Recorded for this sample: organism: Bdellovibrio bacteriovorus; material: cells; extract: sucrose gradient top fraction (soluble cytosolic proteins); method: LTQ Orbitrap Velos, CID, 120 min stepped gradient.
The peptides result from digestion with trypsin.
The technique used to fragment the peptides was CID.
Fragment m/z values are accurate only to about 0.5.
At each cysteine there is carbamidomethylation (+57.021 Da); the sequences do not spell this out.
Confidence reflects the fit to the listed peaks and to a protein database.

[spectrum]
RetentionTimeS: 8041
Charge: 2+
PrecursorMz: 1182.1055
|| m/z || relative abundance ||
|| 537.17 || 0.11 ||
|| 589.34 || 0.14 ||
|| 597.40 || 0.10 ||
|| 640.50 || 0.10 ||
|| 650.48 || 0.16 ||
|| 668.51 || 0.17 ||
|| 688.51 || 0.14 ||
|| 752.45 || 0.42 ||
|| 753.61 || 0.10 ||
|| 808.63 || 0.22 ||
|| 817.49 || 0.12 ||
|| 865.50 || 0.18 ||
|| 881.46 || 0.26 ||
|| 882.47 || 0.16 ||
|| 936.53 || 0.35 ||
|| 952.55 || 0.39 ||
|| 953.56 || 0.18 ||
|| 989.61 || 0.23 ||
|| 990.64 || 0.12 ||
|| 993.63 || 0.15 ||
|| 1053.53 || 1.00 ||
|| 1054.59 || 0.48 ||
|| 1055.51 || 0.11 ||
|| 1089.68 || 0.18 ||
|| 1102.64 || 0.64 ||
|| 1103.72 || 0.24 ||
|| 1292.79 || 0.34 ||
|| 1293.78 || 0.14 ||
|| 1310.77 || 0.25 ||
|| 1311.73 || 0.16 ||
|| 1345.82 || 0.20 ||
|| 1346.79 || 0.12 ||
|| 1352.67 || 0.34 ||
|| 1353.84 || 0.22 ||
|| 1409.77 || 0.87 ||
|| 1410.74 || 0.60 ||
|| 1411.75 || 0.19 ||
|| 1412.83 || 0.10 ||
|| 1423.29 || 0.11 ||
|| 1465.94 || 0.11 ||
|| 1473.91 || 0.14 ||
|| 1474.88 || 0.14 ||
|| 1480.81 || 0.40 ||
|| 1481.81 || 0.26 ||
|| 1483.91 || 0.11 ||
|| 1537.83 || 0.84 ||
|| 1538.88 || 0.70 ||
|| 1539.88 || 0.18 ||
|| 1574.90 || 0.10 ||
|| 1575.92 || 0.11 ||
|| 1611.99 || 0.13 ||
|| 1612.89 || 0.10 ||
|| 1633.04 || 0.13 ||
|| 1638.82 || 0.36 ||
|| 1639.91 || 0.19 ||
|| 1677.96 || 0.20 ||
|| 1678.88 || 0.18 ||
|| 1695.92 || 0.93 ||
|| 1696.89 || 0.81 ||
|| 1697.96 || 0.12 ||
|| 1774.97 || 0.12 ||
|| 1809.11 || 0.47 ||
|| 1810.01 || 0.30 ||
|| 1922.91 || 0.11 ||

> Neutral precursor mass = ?
M = (m/z − 1.00728) × 2 = 2362.196 Da.

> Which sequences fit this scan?
APSWLLGTGAGWITAEYGM(ox)LPR
Conf.: confident, 99%
Other possibilities: none found

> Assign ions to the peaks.
y5 at 589.34 | a6 at 640.50 | b6-18 at 650.48 | b6 at 668.51 | y6 at 752.45 | y6 M+1 at 753.61 | b8-18 at 808.63 | b9-18 at 865.50 | y7 at 881.46 | y7 M+1 at 882.47 | b10-18 at 936.53 | y8 at 952.55 | y8 M+1 at 953.56 | b11-18 at 993.63 | y9 at 1053.53 | y9 M+1 at 1054.59 | b13-18 at 1292.79 | b13-18 M+1 at 1293.78 | b13 at 1310.77 | b13 M+1 at 1311.73 | y11 at 1352.67 | y11 M+1 at 1353.84 | y12 at 1409.77 | y12 M+1 at 1410.74 | y13 at 1480.81 | y13 M+1 at 1481.81 | y14 at 1537.83 | y14 M+1 at 1538.88 | b16 at 1611.99 | b16 M+1 at 1612.89 | y15 at 1638.82 | y15 M+1 at 1639.91 | y16-18 at 1677.96 | y16 at 1695.92 | y16 M+1 at 1696.89 | b17 at 1774.97 | y17 at 1809.11 | y17 M+1 at 1810.01

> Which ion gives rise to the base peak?
m/z 1053.53 corresponds to y9, i.e. the last 9 residues (TAEYGMLPR), charge 1+.

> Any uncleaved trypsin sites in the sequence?
Zero.